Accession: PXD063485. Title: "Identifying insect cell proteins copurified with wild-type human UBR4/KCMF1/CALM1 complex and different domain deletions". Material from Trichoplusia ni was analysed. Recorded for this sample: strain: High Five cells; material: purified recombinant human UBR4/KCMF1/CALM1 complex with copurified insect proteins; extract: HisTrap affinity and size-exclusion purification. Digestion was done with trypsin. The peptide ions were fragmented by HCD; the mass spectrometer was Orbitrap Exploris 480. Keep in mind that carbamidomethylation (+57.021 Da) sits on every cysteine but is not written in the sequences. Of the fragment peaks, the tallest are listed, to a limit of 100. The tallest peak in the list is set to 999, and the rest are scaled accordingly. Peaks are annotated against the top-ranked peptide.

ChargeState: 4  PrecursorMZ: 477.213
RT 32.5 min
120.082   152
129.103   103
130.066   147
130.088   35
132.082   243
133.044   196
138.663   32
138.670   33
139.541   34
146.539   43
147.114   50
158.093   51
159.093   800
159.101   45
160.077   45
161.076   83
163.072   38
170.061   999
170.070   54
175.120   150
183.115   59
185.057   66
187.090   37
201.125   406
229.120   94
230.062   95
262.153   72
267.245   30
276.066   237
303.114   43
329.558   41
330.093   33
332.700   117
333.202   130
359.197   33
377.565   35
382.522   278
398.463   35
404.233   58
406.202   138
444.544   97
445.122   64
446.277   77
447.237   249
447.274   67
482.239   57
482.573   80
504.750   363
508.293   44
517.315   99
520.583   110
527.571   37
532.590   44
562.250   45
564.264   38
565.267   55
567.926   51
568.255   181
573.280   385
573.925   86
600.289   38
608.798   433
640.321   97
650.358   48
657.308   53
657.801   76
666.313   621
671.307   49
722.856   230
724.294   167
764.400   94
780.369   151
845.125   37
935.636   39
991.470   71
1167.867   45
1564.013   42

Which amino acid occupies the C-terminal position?
Arginine, i.e. R.

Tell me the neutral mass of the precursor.
The value is 1904.823 Da, the product of (m/z − 1.00728) and 4.

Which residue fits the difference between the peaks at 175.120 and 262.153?
It works out to 87.033, which fits serine (S) (residue mass 87.032).

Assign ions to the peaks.
120.082 (imm F), 133.044 (imm C(cam)), 158.093 (y1-NH3), 159.093 (imm W), 175.120 (y1), 201.125 (int. DL-CO), 229.120 (int. DL), 262.153 (y2), 276.066 (int. CD), 332.700 (y5++), 382.522 (y9+++), 406.202 (y10+++), 444.544 (y11+++), 447.237 (y7++), 482.239 (y12+++), 482.573 (y12+++ iso1), 504.750 (y8++), 508.293 (y4), 520.583 (y13+++), 573.280 (y9++), 573.925 (y14+++), 600.289 (y10-NH3++), 608.798 (y10++), 657.308 (y11-H2O++), 657.801 (y11-NH3++), 666.313 (y11++), 722.856 (y12++), 780.369 (y13++), 991.470 (y8-NH3)

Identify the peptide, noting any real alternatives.
WCDLDAHDNDRFVSR
Posterior probability: 99%

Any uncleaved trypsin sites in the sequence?
missed=1; after R11.